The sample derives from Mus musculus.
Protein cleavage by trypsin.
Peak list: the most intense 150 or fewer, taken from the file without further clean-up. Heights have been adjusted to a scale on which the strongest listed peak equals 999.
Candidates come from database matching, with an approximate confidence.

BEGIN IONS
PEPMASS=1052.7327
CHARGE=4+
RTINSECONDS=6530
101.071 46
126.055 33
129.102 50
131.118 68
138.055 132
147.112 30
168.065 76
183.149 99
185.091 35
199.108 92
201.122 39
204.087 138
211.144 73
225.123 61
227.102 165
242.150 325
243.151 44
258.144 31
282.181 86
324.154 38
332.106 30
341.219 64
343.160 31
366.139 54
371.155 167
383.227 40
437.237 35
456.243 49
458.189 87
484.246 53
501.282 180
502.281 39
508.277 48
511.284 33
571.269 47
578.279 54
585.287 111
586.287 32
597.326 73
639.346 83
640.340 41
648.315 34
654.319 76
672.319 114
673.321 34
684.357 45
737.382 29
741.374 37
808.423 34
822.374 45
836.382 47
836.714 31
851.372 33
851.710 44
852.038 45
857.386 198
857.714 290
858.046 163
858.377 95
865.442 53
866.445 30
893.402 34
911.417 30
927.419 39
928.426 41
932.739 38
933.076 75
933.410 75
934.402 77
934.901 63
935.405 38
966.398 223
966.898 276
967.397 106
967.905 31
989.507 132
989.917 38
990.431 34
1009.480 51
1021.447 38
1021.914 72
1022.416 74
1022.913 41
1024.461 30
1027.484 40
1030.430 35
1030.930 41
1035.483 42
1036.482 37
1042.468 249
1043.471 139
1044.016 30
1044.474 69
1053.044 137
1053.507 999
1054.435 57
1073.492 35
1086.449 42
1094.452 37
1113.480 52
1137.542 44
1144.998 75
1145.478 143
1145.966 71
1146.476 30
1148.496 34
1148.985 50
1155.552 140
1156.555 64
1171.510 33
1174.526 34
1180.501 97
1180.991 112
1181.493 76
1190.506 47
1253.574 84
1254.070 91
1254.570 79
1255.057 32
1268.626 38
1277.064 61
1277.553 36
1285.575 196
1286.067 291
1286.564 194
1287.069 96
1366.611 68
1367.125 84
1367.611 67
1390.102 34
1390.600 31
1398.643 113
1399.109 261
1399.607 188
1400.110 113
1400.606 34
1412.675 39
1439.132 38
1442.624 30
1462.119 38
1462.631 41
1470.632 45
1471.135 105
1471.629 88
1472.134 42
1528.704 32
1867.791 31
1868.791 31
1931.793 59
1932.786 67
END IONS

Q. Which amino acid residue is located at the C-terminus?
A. Lysine, symbol K.

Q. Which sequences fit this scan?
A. IQVDESPSADLLGSPEPLATQQPQEEEEHC[Carbamidomethyl]ASSM[Oxidation]PWAK - 0.99

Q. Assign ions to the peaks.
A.
  101.071 immonium Q
  129.102 y1-18
  147.112 y1
  183.149 PL-28 internal
  185.091 SP internal
  199.108 PE-28 internal
  201.122 y2-17
  211.144 PL internal
  225.123 b2-17
  227.102 PE internal
  242.150 b2
  243.151 b2 13C
  258.144 LGS internal
  282.181 PLA internal
  324.154 PEP internal
  332.106 DES internal
  341.219 b3
  343.160 QVD internal
  371.155 PSAD internal
  383.227 PLAT internal
  437.237 PEPL internal
  456.243 b4
  484.246 y4-17
  501.282 y4
  502.281 y4 13C
  508.277 PEPLA internal
  511.284 PLATQ internal
  585.287 b5
  586.287 b5 13C
  597.326 PSADLL internal
  639.346 PLATQQ internal
  648.315 y5
  654.319 b6-18
  672.319 b6
  673.321 b6 13C
  822.374 y7
  857.386 y22^3
  857.714 y22^3 13C
  858.046 y22^3 13C2
  858.377 y22^3 13C3
  893.402 y8
  932.739 y24^3
  933.076 y24^3 13C
  933.410 y24^3 13C2
  934.402 y16-64^2
  934.901 y16-64^2 13C
  935.405 y16-64^2 13C2
  966.398 y16^2
  966.898 y16^2 13C
  967.397 y16^2 13C2
  967.905 y16^2 13C3
  1021.914 y17-17^2
  1022.416 y17-17^2 13C
  1022.913 y17-17^2 13C2
  1024.461 b10-18
  1030.430 y17^2
  1030.930 y17^2 13C
  1042.468 b10
  1043.471 b10 13C
  1044.474 b10 13C2
  1094.452 y18^2
  1137.542 b11-18
  1144.998 y19^2
  1148.496 y20-64^2
  1155.552 b11
  1156.555 b11 13C
  1171.510 y20-18^2
  1180.501 y20^2
  1190.506 y10
  1253.574 y22-64^2
  1254.070 y22-64^2 13C
  1254.570 y22-64^2 13C2
  1268.626 b12
  1277.064 y22-17^2
  1285.575 y22^2
  1286.067 y22^2 13C
  1286.564 y22^2 13C2
  1287.069 y22^2 13C3
  1366.611 y24-64^2
  1390.102 y24-17^2
  1390.600 y24-17^2 13C
  1398.643 y24^2
  1412.675 b14
  1462.119 y26-17^2
  1462.631 y26-17^2 13C
  1470.632 y26^2
  1471.135 y26^2 13C
  1471.629 y26^2 13C2
  1472.134 y26^2 13C3
  1867.791 y16-64
  1868.791 y16-64 13C
  1931.793 y16
  1932.786 y16 13C

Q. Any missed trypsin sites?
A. Missed sites: 0.

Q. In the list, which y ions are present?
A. y1, y4, y5, y7, y8, y10, y16, y17, y18, y19, y20, y22, y24 and y26.

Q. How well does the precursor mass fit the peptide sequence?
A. Calculated m/z: 1052.7322; error: +0.5 ppm.